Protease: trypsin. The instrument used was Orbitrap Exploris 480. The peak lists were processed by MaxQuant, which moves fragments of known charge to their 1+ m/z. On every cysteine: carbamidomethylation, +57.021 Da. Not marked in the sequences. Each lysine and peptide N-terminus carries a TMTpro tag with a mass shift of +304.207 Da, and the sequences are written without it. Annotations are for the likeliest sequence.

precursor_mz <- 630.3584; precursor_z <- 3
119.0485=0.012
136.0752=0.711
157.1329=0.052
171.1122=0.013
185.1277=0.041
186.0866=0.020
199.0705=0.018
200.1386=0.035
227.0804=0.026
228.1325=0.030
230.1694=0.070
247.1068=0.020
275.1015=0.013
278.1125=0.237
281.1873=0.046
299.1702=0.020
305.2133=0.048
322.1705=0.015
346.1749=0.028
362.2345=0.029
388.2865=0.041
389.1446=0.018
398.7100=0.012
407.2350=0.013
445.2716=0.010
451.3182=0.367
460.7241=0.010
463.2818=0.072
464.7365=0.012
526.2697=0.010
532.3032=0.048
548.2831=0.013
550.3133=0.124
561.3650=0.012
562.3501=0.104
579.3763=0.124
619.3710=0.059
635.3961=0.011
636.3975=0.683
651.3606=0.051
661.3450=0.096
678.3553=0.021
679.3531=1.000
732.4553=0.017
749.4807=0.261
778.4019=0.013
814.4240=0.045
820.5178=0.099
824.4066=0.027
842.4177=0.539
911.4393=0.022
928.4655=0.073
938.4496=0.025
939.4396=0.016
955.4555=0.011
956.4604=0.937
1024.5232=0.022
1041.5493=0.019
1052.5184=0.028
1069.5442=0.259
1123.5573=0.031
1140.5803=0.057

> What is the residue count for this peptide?
Its length is 12 residues.

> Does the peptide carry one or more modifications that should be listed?
No modifications to list.

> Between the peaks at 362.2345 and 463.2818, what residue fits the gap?
Delta = 101.0473; match: threonine (T) (residue mass 101.0477).

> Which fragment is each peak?
Imm-Y 136.0752
int LA-CO 157.1329
int LG 171.1122
int LA 185.1277
int GQ 186.0866
int NL-CO 200.1386
int NL 228.1325
int YN 278.1125
int NLA 299.1702
intact tag 305.2133
b1 362.2345
b2-H2O 445.2716
y1 451.3182
b2 463.2818
b3-H2O 532.3032
b3 550.3133
y2-H2O 561.3650
y2-NH3 562.3501
y2 579.3763
y3-NH3 619.3710
y3 636.3975
a4 651.3606
b4-H2O 661.3450
b4 679.3531
y4-NH3 732.4553
y4 749.4807
a5 814.4240
y5 820.5178
b5-H2O 824.4066
b5 842.4177
a6 928.4655
b6-H2O 938.4496
b6-NH3 939.4396
b6 956.4604
a7 1041.5493
b7-NH3 1052.5184
b7 1069.5442
b8-NH3 1123.5573
b8 1140.5803

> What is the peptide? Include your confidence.
1. GTSEYNLALGQK (confidence 99%)